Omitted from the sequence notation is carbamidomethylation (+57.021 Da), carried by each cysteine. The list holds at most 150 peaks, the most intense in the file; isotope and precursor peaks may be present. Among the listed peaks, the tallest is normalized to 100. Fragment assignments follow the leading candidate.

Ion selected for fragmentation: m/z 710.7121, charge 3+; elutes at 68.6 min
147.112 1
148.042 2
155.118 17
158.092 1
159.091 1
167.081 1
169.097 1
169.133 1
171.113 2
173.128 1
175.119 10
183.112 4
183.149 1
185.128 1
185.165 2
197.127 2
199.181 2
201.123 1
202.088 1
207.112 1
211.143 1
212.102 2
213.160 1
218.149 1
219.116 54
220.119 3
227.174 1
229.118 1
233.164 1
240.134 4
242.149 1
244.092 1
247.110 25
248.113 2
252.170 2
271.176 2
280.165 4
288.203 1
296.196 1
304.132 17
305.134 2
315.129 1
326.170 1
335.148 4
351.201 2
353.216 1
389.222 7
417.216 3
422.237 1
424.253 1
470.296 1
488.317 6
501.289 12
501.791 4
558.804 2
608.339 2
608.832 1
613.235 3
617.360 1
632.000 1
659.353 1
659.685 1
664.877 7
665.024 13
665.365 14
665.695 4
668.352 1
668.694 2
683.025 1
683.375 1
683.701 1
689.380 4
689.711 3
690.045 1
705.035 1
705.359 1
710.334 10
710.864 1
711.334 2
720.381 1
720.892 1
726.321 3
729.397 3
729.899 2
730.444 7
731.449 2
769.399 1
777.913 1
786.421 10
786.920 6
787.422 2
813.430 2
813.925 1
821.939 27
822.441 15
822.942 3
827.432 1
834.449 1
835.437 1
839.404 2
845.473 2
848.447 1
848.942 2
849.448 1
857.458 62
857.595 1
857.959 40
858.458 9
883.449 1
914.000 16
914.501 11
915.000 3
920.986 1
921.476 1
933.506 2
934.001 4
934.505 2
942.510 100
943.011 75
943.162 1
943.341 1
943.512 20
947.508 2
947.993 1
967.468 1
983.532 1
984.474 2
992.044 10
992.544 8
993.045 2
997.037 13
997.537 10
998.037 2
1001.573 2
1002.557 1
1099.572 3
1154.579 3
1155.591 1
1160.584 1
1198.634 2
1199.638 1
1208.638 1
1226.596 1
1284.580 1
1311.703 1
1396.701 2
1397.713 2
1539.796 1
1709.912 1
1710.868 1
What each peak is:
y1 175.119
y2 288.203
y4 488.317
y5 617.360
y6 730.444
y7 845.473
y8 1001.573
y8^2 501.289
y9^2 558.804
y10^2 608.339
y11^2 664.877
y12^2 729.397
y13^2 786.421
y14^2 821.939
y15^2 857.458
y16^2 914.000
y17^2 942.510
y18^2 992.044
b2 247.110
b3 304.132
b4 417.216
y1-NH3 158.092
y2-NH3 271.176
y9-NH3 1099.572
y10-NH3 1198.634
y12-NH3^2 720.892
y13-NH3^2 777.913
y14-NH3^2 813.430
y15-H2O^2 848.447
y15-NH3^2 848.942
y17-H2O^2 933.506
y17-NH3^2 934.001
y18-NH3^2 983.532
b2-CH4SO 183.112
b3-CH4SO 240.134
b4-CH4SO 353.216
b5-CH4SO 424.253
a2 219.116
a4 389.222
parent-CH4SO^3 689.380
parent-NH3^3 705.035
int GI 171.113
int TV-CO 173.128
int IA 185.128
int LV-CO 185.165
int TV 201.123
int LV 213.160
int DL 229.118
int GIA 242.149
int NE 244.092
int ANE 315.129
a2+i 220.119
b2+i 248.113
b3+i 305.134
y8^2+i 501.791
parent-CH4SO^3+i 689.711
parent-CH4SO^3+2i 690.045
y12^2+i 729.899
y6+i 731.449
y13^2+i 786.920
y13^2+2i 787.422
y14-NH3^2+i 813.925
y14^2+i 822.441
y14^2+2i 822.942
y15-NH3^2+i 849.448
y15^2+i 857.959
y15^2+2i 858.458
y16^2+i 914.501
y16^2+2i 915.000
y17-NH3^2+i 934.505
y17^2+i 943.011
y17^2+2i 943.512
y18^2+i 992.544
y18^2+2i 993.045
y10-NH3+i 1199.638
Top candidate: M(ox)VGIAANELVDRDLETVLR [0.99]
Mods: oxidation on M1
Formula: C90H156N26O31S
Calculated monoisotopic mass: 2129.1151 Da
Error: -0.3 ppm
Backbone bonds with an ion: 17 of 18
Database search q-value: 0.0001
Observed mass: 2129.114 Da
Another precursor seems to contribute: LLSAPAPVVSTEQLIYDCR [z=3] - b2 227.174, y2 335.148, y4 613.235, y5 726.321, y6 839.404, y7 967.468, y10 1284.580

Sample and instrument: This one is from Moorella thermoacetica ATCC 39073. Sample details: strain: ATCC 39073; material: spores; treatment: sporulation at 55 °C; medium: meat liver agar; extract: total spore protein extract. Digest: trypsin. Fragmentation by HCD; spectra measured on Exactive Plus.